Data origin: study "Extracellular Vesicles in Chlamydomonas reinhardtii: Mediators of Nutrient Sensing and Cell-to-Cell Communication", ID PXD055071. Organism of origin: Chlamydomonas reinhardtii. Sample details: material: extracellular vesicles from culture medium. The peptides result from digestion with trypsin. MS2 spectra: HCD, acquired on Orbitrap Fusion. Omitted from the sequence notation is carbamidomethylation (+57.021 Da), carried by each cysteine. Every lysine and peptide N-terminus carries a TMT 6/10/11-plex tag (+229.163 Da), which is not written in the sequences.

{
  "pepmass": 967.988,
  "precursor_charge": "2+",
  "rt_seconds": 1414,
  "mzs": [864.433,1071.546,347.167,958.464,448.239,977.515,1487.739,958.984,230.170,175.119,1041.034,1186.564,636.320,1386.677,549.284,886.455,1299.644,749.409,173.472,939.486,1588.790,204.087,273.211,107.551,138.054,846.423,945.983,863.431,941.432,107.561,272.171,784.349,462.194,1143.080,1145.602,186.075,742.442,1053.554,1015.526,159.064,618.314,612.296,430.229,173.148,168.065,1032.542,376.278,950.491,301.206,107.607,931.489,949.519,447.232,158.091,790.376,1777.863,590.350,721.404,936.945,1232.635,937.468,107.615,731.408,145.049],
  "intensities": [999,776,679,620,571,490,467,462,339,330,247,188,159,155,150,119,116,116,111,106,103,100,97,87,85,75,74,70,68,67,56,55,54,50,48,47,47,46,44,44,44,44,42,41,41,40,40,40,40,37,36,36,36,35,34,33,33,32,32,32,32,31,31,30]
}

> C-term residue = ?
Arginine (R).

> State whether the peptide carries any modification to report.
Yes, namely dioxidation on W1.

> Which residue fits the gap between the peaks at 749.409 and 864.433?
The gap is 115.024, which matches aspartate (D), residue mass 115.027.

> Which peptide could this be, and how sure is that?
W(diox)TSIDIPASQLDGDR
Posterior probability: 0.90

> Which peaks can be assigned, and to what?
158.091 → y1-NH3
175.119 → y1
230.170 → tag ion
347.167 → y3
448.239 → b1
462.194 → y4
549.284 → b2
612.296 → int PASQLD
618.314 → b3-H2O
636.320 → b3
721.404 → a4
749.409 → b4
790.376 → y7
846.423 → b5-H2O
864.433 → b5
941.432 → y9-NH3
949.519 → a6
958.464 → y9
958.984 → p-H2O 2+
977.515 → b6
1071.546 → y10
1145.602 → b8
1186.564 → y11
1232.635 → b9
1299.644 → y12
1386.677 → y13
1487.739 → y14
1588.790 → b12

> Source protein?
Pherophorin domain-containing protein (CHLRE_02g094450v5, A0A2K3E1H8), residues 169 to 183.

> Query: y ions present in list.
y1, y3, y4, y7, y9, y10, y11, y12, y13 and y14.